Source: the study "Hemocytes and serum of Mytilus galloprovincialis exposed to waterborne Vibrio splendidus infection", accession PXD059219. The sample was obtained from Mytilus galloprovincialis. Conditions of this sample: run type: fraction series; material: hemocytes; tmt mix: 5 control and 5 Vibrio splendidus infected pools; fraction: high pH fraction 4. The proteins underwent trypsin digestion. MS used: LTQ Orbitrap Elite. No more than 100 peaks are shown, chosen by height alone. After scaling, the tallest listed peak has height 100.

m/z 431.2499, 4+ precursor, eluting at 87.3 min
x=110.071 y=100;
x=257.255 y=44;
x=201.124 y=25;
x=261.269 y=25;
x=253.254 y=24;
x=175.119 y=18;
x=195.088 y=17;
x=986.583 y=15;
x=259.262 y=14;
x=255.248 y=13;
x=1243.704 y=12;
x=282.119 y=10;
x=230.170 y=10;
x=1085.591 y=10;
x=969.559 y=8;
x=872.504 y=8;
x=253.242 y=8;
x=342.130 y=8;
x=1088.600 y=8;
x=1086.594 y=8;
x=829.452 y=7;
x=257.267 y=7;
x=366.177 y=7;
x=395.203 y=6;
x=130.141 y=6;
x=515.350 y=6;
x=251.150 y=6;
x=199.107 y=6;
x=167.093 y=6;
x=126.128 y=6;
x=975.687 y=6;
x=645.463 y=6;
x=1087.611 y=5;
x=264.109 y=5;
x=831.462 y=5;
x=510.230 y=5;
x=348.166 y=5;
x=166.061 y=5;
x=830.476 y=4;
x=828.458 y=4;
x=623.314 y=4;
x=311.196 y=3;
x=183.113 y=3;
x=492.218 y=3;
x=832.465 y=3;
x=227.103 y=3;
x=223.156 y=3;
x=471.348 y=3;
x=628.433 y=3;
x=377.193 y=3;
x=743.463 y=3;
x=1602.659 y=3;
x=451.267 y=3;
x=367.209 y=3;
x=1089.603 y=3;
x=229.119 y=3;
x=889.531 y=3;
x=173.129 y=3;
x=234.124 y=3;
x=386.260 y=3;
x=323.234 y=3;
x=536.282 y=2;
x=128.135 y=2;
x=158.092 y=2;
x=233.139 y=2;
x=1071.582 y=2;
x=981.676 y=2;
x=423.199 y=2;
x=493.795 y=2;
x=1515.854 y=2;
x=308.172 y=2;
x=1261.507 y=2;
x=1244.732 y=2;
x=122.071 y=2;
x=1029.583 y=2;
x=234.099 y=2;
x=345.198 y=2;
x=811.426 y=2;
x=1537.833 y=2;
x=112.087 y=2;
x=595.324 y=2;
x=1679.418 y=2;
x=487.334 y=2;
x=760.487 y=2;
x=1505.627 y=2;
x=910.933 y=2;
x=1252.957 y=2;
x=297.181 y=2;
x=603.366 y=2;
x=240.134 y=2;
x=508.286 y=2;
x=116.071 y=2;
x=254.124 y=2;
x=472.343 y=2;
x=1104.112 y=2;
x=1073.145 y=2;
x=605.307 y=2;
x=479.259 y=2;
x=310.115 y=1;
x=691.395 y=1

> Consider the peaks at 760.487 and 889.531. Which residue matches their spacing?
Gap of 129.044 observed, consistent with residue mass 129.043 for glutamate (E).

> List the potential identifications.
LDIHGSLPEDLK[+229.1629]R, 0.95

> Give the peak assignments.
immonium H	110.071
immonium R-NH3	112.087
tag reporter	126.128
tag reporter	128.135
tag reporter	130.141
y1-NH3	158.092
y1	175.119
a2	201.124
b2	229.119
cleaved tag	230.170
b4^2+	240.134
HGS-H2O internal	264.109
HGS internal	282.119
y5^3+	297.181
IHG internal	308.172
y3^2+	323.234
PED internal	342.130
DIH internal	366.177
IHGS internal	395.203
DIHG internal	423.199
a4	451.267
b4	479.259
y6^2+	493.795
a5	508.286
y2-NH3	515.350
b5	536.282
a6	595.324
b6-H2O	605.307
b6	623.314
y3-NH3	628.433
y3	645.463
y4-NH3	743.463
y4	760.487
y5-NH3	872.504
y5	889.531
y6-NH3	969.559
y6	986.583

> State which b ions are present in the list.
b2, b4, b5 and b6.

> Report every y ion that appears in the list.
y1, y3, y4, y5 and y6.

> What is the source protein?
Arachidonate 5-lipoxygenase (MGAL_10B037563, A0A8B6EVT8), residues 429 to 441.